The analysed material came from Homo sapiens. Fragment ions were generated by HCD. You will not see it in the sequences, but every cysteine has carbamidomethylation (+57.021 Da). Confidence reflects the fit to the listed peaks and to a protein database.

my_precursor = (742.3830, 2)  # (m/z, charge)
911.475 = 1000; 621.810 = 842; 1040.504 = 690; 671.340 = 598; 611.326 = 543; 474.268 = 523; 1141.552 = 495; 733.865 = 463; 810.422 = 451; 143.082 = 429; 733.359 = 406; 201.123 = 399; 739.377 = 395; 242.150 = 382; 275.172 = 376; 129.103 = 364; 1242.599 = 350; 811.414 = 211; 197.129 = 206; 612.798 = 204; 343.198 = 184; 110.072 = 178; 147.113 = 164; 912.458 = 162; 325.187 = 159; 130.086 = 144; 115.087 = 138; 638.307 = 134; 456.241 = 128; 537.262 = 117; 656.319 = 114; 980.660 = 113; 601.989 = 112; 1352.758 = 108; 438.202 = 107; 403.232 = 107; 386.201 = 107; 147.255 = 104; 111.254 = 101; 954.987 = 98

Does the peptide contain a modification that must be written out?
None to report.

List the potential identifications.
AAVTTETAQHAQGAK (almost certain, 99%)

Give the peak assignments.
110.072 -> immonium H, 115.087 -> a(2), 129.103 -> y(1)-18, 130.086 -> y(1)-17, 143.082 -> b(2), 147.113 -> y(1), 201.123 -> y(2)-17, 242.150 -> b(3), 275.172 -> y(3), 325.187 -> b(4)-18, 343.198 -> b(4), 386.201 -> y(4)-17, 403.232 -> y(4), 456.241 -> y(9)^2+, 474.268 -> y(5), 611.326 -> y(6), 612.798 -> y(12)-18^2+, 621.810 -> y(12)^2+, 656.319 -> b(7)-18, 671.340 -> y(13)^2+, 733.359 -> precursor-18^2+, 733.865 -> precursor-17^2+, 739.377 -> y(7), 810.422 -> y(8), 911.475 -> y(9), 1040.504 -> y(10), 1141.552 -> y(11), 1242.599 -> y(12)

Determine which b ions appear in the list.
b2, b3 and b4.

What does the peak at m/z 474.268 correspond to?
At m/z 474.268 the ion is y(5), which denotes the last 5 residues (AQGAK), charge 1+.

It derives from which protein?
Ferrochelatase, mitochondrial (FECH, P22830), residues 43 to 57.